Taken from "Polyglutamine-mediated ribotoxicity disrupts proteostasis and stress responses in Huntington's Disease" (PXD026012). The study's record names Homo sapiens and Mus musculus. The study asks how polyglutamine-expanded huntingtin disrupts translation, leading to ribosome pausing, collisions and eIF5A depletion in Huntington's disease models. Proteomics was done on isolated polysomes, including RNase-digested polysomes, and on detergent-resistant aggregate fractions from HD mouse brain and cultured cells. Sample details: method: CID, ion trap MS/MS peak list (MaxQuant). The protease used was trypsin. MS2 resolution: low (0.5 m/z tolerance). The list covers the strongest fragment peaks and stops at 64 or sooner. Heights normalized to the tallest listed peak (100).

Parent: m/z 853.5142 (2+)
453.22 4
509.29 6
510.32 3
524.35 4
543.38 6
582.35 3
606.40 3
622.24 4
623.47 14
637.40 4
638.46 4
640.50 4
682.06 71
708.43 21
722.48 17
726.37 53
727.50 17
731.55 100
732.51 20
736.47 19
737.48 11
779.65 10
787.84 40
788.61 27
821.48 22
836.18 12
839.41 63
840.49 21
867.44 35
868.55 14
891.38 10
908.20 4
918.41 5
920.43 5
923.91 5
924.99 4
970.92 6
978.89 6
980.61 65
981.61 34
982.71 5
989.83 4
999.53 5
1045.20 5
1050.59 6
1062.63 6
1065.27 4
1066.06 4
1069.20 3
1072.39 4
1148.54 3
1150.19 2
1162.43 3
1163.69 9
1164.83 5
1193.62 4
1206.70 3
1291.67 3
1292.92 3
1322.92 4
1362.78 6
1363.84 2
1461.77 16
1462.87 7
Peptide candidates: unknown
Neutral mass: 1705.014 Da